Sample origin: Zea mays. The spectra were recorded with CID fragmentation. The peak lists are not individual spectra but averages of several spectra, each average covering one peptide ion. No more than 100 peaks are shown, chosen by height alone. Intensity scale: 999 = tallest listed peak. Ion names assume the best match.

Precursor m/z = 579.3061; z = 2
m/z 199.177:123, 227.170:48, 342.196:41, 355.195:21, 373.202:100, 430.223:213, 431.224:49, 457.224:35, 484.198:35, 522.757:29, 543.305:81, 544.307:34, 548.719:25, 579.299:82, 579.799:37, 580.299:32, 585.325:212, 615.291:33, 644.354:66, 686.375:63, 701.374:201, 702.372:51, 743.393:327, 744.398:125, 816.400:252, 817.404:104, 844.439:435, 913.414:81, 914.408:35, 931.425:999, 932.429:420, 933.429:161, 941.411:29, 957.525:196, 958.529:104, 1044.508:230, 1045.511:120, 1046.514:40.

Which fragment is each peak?
373.20  y3 +PEK
430.22  y4 +G
543.31  y5 +L
644.35  y6 +T
701.37  y7 +G
816.40  y8 +D
931.43  y9 +D
1044.51  y10 +L
522.76  y10++
227.17  b2 +LL
342.20  b3 +D
457.22  b4 +D
615.29  b6 +GT
355.20  y3-H2O
913.41  y9-H2O
199.18  a2
579.30  p++
431.22  y4 M+1
544.31  y5 M+1
579.80  p++ M+1
580.30  p++ M+2
702.37  y7 M+1
817.40  y8 M+1
914.41  y9-H2O M+1
932.43  y9 M+1
933.43  y9 M+2
1045.51  y10 M+1
1046.51  y10 M+2

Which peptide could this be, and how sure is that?
LLDDGTLGPEK
Confidence: high

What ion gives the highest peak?
m/z 931.425 is y9: the last 9 residues (DDGTLGPEK), charge 1+.

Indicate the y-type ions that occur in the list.
y3, y4, y5, y6, y7, y8, y9 and y10.

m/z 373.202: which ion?
Ion y3 is the peak at m/z 373.202: the last 3 residues (PEK), charge 1+.